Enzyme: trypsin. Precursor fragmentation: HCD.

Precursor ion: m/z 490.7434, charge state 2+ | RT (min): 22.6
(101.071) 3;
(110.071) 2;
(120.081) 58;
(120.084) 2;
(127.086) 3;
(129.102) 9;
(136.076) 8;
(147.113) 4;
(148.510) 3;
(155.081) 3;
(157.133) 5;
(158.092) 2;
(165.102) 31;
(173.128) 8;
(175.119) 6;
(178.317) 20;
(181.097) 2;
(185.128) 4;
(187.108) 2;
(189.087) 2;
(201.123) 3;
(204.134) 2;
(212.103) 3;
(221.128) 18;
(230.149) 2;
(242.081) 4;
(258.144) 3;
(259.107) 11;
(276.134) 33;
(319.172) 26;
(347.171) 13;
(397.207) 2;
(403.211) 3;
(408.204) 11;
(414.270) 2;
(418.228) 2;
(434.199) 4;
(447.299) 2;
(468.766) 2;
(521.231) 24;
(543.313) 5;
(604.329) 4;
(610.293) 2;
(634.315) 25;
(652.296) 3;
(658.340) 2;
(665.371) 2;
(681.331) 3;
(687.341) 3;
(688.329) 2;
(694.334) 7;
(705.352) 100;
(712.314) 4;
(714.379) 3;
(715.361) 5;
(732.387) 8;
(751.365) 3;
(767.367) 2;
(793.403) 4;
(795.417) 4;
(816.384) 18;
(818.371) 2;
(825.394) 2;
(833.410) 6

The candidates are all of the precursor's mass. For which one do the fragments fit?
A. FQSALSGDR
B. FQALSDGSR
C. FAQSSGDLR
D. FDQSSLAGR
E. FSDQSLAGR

B, which is FQALSDGSR. b and y ions matched to peaks: 7 for A, 9 for B, 6 for C, 2 for D and 2 for E.

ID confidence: secure
What each peak is:
705.352  y7
120.081  immonium F
276.134  b2
319.172  y3
634.315  y6
521.231  y5
816.384  y8-NH3
347.171  b3
259.107  b2-NH3
408.204  y8-H2O^2+
173.128  internal LS-CO
175.119  y1
833.410  y8
157.133  internal AL-CO
185.128  internal AL
434.199  y4
201.123  internal LS
101.071  immonium Q
687.341  y7-H2O
688.329  y7-NH3
158.092  y1-NH3